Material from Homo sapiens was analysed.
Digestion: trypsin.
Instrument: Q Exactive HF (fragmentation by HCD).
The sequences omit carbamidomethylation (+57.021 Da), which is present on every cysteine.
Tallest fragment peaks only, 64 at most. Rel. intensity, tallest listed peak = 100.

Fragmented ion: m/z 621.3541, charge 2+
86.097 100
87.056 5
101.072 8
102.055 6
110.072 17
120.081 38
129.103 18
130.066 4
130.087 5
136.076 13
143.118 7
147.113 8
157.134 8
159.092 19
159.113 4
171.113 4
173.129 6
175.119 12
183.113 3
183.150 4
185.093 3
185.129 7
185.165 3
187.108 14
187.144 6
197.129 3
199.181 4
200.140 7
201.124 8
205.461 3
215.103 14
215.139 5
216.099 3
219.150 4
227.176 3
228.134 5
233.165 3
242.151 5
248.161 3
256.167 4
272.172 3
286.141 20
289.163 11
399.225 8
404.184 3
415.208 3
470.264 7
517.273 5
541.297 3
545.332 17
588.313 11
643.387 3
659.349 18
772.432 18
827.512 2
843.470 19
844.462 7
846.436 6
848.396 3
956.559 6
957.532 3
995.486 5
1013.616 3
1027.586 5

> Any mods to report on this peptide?
None.

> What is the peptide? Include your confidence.
DVALALAALDGGR (0.90)

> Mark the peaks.
immonium L/I = 86.097 | int VA-CO = 143.118 | int AL-CO = 157.134 | int VA = 171.113 | y1 = 175.119 | int AL = 185.129 | a2 = 187.108 | b2 = 215.103 | int ALA = 256.167 | b3 = 286.141 | y3 = 289.163 | b4 = 399.225 | b5 = 470.264 | y5 = 517.273 | y6 = 588.313 | y7 = 659.349 | y8 = 772.432 | y9 = 843.470 | y10 = 956.559 | y11 = 1027.586

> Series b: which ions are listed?
b2, b3, b4 and b5.

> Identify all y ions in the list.
y1, y3, y5, y6, y7, y8, y9, y10 and y11.